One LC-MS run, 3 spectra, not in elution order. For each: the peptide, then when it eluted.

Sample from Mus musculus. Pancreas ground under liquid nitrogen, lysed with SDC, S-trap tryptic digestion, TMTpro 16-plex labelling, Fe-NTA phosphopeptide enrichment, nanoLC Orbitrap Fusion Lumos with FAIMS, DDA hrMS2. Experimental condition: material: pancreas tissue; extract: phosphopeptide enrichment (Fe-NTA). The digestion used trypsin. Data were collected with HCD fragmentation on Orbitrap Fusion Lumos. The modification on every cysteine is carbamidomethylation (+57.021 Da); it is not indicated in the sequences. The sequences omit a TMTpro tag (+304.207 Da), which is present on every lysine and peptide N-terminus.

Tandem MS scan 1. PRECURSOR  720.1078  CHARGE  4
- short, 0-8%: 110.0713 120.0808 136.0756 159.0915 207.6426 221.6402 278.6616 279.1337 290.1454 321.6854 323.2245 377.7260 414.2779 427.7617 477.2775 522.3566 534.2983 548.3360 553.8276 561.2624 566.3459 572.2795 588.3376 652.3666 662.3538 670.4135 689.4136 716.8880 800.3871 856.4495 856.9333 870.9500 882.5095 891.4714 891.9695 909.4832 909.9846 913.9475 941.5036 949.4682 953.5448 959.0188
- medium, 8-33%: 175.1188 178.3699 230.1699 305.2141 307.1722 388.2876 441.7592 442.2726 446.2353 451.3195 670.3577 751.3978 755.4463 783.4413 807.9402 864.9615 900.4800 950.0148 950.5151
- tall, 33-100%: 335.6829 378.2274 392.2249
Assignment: HGGGGIVANLS[Phospho]EQS[Phospho]LKDGVDR
How sure: very high
Identified fragments:
335.6829 b5++
392.2249 b6++
670.3577 b5
446.2353 y4
783.4413 b6
441.7592 b7++
307.1722 b4++
305.2141 cleaved tag
442.2726 b1
175.1188 y1
755.4463 a6
588.3376 y8-H3PO4++
882.5095 b7
716.8880 y10-H3PO4++
949.4682 y14-H3PO4++
477.2775 b8++
278.6616 b3++
221.6402 b1++
534.2983 b9++
561.2624 y5
800.3871 y11-H3PO4++
548.3360 internal KD
414.2779 a1
553.8276 y7++
110.0713 imm. H
652.3666 y9-H3PO4++
290.1454 y2
953.5448 b8
856.9333 y12-H3PO4++
913.9475 y13-H3PO4++
Retention time: 96.5 min

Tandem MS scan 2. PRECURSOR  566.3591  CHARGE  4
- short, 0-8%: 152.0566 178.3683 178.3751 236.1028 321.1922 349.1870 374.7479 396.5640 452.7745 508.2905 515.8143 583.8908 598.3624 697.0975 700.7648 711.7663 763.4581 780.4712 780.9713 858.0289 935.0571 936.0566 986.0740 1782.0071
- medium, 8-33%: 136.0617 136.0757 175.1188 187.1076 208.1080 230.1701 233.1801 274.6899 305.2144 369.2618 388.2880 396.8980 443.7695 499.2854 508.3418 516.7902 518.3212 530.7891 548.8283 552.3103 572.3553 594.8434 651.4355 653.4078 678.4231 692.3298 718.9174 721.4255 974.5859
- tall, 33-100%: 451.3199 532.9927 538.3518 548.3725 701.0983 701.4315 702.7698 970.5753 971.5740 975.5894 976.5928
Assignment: KTEEVSKPK
How sure: very high
Identified fragments:
548.3725 y2
451.3199 y1
305.2144 cleaved tag
572.3553 b7+++
548.8283 b4++
369.2618 b1++
274.6899 y2++
763.4581 y8++
598.3624 b5++
583.8908 y5++
858.0289 b7++
Retention time: 59.0 min

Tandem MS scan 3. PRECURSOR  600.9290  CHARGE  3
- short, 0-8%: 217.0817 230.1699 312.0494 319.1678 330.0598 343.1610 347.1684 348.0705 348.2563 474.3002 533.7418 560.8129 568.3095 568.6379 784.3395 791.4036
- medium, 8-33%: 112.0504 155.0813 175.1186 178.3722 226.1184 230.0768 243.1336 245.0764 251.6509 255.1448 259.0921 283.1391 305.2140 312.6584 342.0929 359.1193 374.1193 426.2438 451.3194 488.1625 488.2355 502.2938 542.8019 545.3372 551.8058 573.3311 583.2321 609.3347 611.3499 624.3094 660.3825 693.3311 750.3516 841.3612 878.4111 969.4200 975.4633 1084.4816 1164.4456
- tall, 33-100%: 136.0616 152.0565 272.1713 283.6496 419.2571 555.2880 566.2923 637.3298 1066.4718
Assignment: NM[Oxidation]APGAGCS[Phospho]PGEPR
How sure: very high
Identified fragments:
419.2571 b1
272.1713 y2
566.2923 b2
637.3298 b3
555.2880 y5
1066.4718 y11-H3PO4
175.1186 y1
573.3311 b3-CH4SO
502.2938 b2-CH4SO
624.3094 y6-H3PO4
841.3612 y8-H3PO4
969.4200 y10-H3PO4
609.3347 a3
305.2140 cleaved tag
155.0813 internal PG
1164.4456 y11
283.1391 internal PGAG
226.1184 internal APG
255.1448 y2-NH3
312.6584 y6-H3PO4++
533.7418 y11-H3PO4++
791.4036 b5
784.3395 y7-H3PO4
Retention time: 38.3 min